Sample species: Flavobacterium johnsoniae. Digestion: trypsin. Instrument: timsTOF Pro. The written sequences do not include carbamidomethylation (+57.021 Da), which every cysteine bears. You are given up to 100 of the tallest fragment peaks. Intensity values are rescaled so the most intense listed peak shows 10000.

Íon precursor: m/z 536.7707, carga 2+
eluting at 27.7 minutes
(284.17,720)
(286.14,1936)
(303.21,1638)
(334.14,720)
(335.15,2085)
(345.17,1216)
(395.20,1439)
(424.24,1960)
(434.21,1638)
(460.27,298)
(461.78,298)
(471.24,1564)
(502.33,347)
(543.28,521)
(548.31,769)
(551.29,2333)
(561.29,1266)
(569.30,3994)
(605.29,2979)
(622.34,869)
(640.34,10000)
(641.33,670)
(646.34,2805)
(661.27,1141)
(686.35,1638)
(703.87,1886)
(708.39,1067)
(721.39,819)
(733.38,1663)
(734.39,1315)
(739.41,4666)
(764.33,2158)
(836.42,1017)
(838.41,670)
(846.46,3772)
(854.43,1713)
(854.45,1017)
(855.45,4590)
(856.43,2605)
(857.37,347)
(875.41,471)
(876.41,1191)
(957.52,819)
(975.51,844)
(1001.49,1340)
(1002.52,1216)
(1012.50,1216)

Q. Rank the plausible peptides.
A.
1. AFDVAVDAHK 90%

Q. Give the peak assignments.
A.
640.34 y6
739.41 y7
569.30 y5
551.29 y5-H2O
854.43 y8
1001.49 y9
836.42 y8-H2O
622.34 y6-H2O
721.39 y7-H2O
284.17 y2
334.14 b3

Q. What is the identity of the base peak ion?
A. m/z 640.34 is y6: the last 6 residues (AVDAHK), charge 1+.

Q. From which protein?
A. GTP pyrophosphokinase (SAMN05444388_10639, A0A1M5PTW2), residues 39 to 48 (not unique: other genes encoding it, 1).